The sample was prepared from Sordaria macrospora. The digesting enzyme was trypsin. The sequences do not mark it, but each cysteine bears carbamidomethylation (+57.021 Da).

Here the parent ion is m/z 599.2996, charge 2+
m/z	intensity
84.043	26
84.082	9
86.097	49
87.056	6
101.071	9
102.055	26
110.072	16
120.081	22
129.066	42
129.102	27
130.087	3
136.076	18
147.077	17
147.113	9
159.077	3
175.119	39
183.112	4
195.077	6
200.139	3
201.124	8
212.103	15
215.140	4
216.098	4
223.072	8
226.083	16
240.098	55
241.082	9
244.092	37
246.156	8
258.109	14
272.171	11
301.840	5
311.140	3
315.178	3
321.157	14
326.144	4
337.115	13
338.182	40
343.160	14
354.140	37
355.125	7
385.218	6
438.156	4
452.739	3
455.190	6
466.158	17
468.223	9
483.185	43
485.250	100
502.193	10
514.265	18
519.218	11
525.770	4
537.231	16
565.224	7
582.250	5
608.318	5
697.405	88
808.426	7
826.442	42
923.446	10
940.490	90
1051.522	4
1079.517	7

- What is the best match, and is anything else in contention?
  EQNEVLFYR
Certainty: near certain, 99%

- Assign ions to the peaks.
  84.043: imm(E-H2O); 86.097: imm(L/I); 87.056: imm(N); 101.071: imm(Q); 102.055: a1; 120.081: imm(F); 136.076: imm(Y); 175.119: y1; 216.098: int NE-CO; 226.083: int NE-H2O; 240.098: b2-H2O; 241.082: b2-NH3; 244.092: int NE; 258.109: b2; 311.140: int FY; 321.157: y2-NH3; 338.182: y2; 343.160: int NEV; 354.140: b3-H2O; 355.125: b3-NH3; 468.223: y3-NH3; 483.185: b4-H2O; 485.250: y3; 525.770: y8-H2O(2+); 582.250: b5-H2O; 697.405: y5; 826.442: y6; 940.490: y7; 1051.522: y8-NH3